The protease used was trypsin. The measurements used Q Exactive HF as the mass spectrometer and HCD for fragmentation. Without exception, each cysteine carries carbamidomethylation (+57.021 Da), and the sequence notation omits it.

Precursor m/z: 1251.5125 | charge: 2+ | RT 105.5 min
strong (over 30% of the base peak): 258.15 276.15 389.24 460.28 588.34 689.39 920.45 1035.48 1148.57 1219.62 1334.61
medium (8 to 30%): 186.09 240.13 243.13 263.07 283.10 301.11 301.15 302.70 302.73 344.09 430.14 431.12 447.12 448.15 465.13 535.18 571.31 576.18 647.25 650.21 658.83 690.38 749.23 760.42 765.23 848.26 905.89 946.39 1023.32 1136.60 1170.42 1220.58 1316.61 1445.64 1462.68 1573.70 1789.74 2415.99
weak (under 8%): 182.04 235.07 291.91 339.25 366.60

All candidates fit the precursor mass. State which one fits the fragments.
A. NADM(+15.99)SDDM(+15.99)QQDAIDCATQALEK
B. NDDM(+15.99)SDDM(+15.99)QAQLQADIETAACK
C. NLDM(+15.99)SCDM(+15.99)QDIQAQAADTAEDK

The answer is A. Number of matched b and y ions: 18 for A, 1 for B and 0 for C.

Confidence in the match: 0.99
Assigned peaks: 186.09 -> b2+, 235.07 -> M(+15.99)S internal, 243.13 -> LE internal, 258.15 -> y2-H2O+, 263.07 -> DM(+15.99) internal, 276.15 -> y2+, 283.10 -> b3-H2O+, 301.11 -> b3+, 301.15 -> ATQ internal, 389.24 -> y3+, 430.14 -> b4-H2O+, 431.12 -> b4-NH3+, 448.15 -> b4+, 460.28 -> y4+, 465.13 -> DM(+15.99)SD internal, 535.18 -> b5+, 571.31 -> y5-NH3+, 588.34 -> y5+, 650.21 -> b6+, 689.39 -> y6+, 760.42 -> y7+, 765.23 -> b7+, 920.45 -> y8+, 1023.32 -> b9-NH3+, 1035.48 -> y9+, 1148.57 -> y10+, 1219.62 -> y11+, 1316.61 -> y12-H2O+, 1334.61 -> y12+, 1445.64 -> y13-NH3+, 1462.68 -> y13+, 1573.70 -> y14-NH3+